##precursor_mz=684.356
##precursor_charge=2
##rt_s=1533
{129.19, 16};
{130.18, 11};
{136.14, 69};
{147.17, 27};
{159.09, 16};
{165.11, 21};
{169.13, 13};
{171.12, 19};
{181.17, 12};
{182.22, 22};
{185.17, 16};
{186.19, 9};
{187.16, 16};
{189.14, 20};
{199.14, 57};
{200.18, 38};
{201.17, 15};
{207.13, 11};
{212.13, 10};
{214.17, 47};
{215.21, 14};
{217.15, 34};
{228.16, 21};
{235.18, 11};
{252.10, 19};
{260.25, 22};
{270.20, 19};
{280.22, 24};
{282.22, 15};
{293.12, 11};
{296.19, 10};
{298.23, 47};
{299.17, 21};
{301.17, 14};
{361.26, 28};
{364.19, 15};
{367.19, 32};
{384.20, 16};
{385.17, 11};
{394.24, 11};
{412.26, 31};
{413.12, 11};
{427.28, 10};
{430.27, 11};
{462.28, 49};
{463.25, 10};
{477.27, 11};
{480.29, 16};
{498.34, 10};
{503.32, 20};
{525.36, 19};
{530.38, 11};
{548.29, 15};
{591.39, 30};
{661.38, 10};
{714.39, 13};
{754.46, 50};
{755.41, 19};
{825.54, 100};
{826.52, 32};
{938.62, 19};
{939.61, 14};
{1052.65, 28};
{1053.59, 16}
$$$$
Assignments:
- y1 +K, 147.17
- y2 +L, 260.25
- y3 +T, 361.26
- y4 +T, 462.28
- y5 +E, 591.39
- y6 +Y, 754.46
- y7 +A, 825.54
- y8 +I, 938.62
- y9 +N, 1052.65
- b2 +ES, 217.15
- b4 +VN, 430.27
- y1-H2O, 129.19
- b2-H2O, 199.14
- b3-H2O, 298.23
- b4-H2O, 412.26
- b5-H2O, 525.36
- a2, 189.14
- Y immonium, 136.14
- y4 iso1, 463.25
- y6 iso1, 755.41
- y7 iso1, 826.52
- y8 iso1, 939.61
- y9 iso1, 1053.59
Rank 1: ESVNIAYETTLK
Conf.: 99%
Modifications: none
Elemental formula: C60H98N14O22
Calculated mass: 1366.6980 Da
Bond coverage: 10 of 11
Protein: Probable enoyl-CoA hydratase, mitochondrial (409150, A0A7M7G0I9)
Location: 247-258
Organism: Apis mellifera
Precursor neutral mass: 1366.697 Da
Order not shown by the fragments: E1-S2

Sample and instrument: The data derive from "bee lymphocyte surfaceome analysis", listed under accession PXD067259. Organism(s): Apis mellifera. Sample details: material: hemocytes; extract: cell-surface tryptic shaving peptides. Protein cleavage by trypsin. Spectra were acquired by HCD fragmentation; the instrument was Orbitrap Exploris 240. Fragment tolerance: 0.5 m/z.